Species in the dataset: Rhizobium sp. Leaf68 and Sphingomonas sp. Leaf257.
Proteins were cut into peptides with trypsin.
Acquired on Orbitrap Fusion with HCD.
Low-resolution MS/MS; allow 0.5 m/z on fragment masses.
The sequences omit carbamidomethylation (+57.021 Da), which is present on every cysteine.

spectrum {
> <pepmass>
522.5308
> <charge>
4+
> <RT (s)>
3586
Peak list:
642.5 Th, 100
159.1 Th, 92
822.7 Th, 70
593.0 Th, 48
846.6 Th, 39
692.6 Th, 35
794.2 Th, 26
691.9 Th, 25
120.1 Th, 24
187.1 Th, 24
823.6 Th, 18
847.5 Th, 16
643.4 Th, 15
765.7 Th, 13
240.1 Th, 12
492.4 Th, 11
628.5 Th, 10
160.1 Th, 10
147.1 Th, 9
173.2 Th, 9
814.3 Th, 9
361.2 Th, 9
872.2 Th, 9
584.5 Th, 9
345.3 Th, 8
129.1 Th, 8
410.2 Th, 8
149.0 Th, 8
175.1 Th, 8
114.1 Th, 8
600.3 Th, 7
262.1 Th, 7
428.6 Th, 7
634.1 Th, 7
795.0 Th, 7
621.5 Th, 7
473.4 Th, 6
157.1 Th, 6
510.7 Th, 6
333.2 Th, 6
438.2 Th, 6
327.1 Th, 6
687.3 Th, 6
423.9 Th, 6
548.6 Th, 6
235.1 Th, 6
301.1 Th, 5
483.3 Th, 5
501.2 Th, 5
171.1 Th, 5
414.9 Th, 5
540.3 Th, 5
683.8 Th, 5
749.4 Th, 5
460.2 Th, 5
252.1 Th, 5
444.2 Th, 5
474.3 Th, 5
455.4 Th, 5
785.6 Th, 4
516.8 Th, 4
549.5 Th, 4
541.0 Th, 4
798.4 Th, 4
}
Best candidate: SVGTVGGFVVSNHPKFEAVR
Probability: 99%
PTMs: none | Elemental formula: C94H147N27O27 | Theoretical neutral mass: 2086.0960 Da | Precursor error: -0.9 ppm | Bonds covered: 11 of 19 | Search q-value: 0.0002 | Neutral mass: 2086.094 Da
Peaks accounted for: 642.5 y11++, 159.1 a2, 822.7 y15++, 593.0 y10++, 846.6 y7, 794.2 y14++, 691.9 y12++, 120.1 F immonium, 187.1 b2, 847.5 y7 13C, 765.7 y13++, 492.4 y8++, 173.2 y3++ or b4++, 872.2 b17++ or y16++, 345.3 y3 or b4, 175.1 y1, 501.2 b6, 749.4 y6, 444.2 b5